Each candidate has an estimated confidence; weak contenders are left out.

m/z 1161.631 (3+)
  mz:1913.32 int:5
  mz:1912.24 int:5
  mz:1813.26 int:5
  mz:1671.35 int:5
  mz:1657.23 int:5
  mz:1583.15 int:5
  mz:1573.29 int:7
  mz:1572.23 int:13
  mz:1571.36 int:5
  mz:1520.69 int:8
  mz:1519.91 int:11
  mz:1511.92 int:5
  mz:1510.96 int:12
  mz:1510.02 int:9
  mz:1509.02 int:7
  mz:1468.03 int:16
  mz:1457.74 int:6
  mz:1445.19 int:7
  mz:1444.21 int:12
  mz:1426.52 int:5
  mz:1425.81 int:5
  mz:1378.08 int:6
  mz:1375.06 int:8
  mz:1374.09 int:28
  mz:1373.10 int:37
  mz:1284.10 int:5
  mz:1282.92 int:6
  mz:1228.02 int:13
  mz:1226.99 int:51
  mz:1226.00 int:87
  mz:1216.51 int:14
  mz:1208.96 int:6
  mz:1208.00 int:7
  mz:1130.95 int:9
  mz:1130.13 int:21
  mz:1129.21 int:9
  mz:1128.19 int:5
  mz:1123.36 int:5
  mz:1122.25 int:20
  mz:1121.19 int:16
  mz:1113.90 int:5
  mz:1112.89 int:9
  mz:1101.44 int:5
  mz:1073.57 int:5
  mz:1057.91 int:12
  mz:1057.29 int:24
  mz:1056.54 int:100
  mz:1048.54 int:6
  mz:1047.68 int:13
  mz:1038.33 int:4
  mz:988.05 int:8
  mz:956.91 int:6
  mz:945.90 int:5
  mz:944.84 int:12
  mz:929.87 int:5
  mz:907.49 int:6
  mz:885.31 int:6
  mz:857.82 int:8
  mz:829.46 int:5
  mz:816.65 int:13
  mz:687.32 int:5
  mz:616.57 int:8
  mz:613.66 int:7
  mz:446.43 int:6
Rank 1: GLATPASTNNANGLGAVFGVVQAFPALNTLGLSIAR
Confidence: 90%
Not ruled out: none found
Elemental formula: C155H252N44O47
Calculated monoisotopic mass: 3481.8682 Da
Cleavages seen: 14 of 35
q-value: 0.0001
Residues the ladder does not order: G1-N12, G13-L14, G15-V17, F18-G19, P25-A26, N28-T29, G31-L32, S33-R36
Annotated peaks:
446.43	y4
613.66	y12++
616.57	y6
687.32	y13++
857.82	b19++
944.84	y9
945.90	y9 iso1
956.91	b21++
988.05	y19++
1056.54	b23++
1057.91	y10
1101.44	y22++
1112.89	b12
1113.90	b12 iso1
1208.00	y12-H2O
1226.00	y12
1226.99	y12 iso1
1282.92	b14
1284.10	b14 iso1
1373.10	y13
1374.09	y13 iso1
1378.08	b29++
1444.21	y14
1445.19	y14 iso1
1510.02	b17
1572.23	y15
1573.29	y15 iso1
1671.35	y16
1813.26	b20
1912.24	b21
1913.32	b21 iso1

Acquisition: The sample was prepared from Selaginella moellendorffii. Recorded for this sample: run type: fraction series; material: green tissue; extract: native protein extract, size exclusion chromatography; fraction: SEC fraction 26. Digestion protease: trypsin. The measurements were made on Orbitrap Fusion Lumos. Expect fragment mass errors of up to 0.5 m/z.